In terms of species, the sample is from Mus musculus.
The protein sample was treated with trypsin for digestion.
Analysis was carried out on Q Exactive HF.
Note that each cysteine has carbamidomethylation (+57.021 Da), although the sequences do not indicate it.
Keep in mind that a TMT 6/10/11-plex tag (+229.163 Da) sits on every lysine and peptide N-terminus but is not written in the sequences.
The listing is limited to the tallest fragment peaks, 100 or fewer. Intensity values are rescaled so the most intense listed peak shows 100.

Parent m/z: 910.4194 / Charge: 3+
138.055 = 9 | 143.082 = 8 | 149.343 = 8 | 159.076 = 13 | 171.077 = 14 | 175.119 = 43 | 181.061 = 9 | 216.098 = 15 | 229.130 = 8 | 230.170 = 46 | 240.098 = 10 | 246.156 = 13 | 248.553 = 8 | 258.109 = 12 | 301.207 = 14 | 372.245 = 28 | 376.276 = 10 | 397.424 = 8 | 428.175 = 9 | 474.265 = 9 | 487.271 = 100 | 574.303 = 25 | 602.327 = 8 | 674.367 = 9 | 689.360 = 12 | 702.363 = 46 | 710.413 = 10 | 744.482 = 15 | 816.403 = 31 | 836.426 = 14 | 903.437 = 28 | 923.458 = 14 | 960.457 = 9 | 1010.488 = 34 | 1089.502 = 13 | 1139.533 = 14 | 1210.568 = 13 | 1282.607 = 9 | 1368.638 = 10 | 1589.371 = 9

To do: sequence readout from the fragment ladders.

The 3+ precursor at m/z 910.4194 corresponds to a neutral mass of 2728.236 Da.

y ions: C-terminus first, starting mass water plus a proton (19.018):
y1 175.119: +156.101 = R
y2 246.156: +71.037 = A
y4 474.265: +228.109 = a gap that may be D + L/I, or E + V, or M + P (this step gives no order)
y5 602.327: +128.062 = Q
y6 689.360: +87.033 = S
y7 836.426: +147.066 = F
y8 923.458: +87.032 = S
y9 1010.488: +87.030 = S
y10 1139.533: +129.045 = E
y11 1210.568: +71.035 = A
y13 1368.638: +158.070 = a gap that may be A + S, or G + T (this step gives no order)
Last y ion to MH+: 1360.61 = a stretch that the mass alone does not identify

Here is the b series, read from the N-terminus and starting from a proton (1.007):
b1 301.207: +300.200 = A with the terminal +229.16
b2 372.245: +71.038 = A
b3 487.271: +115.026 = D
b4 574.303: +87.032 = S
b5 702.363: +128.060 = Q
b6 816.403: +114.040 = N
b7 903.437: +87.034 = S
b8 960.457: +57.020 = G
b9 1089.502: +129.045 = E

Between the cleavages of b 1089.502 and y 1368.638, by the precursor mass: 272.11 = a stretch that the mass alone does not identify

Combined: AADSQNSGE<gap 272.11><gap 158.070>AESSFSQ<gap 228.109>AR. These steps give only the mass of each gap.

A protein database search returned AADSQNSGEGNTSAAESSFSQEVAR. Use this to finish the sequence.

Gap 272.11 -> GNT (272.112)
Gap 158.070 -> SA (158.069)
Gap 228.109 -> EV (228.111)
Whole peptide: calculated 2728.238 Da, measured 2728.236.

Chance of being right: 0.99
Interpreted peaks: 143.082 int(AA); 159.076 int(SA); 175.119 y1; 216.098 int(SQ); 229.130 y2-NH3; 230.170 intact tag; 240.098 int(QE-H2O); 246.156 y2; 258.109 int(QE); 301.207 b1; 372.245 b2; 474.265 y4; 487.271 b3; 574.303 b4; 602.327 y5; 674.367 a5; 689.360 y6; 702.363 b5; 816.403 b6; 836.426 y7; 903.437 b7; 923.458 y8; 960.457 b8; 1010.488 y9; 1089.502 b9; 1139.533 y10; 1210.568 y11; 1368.638 y13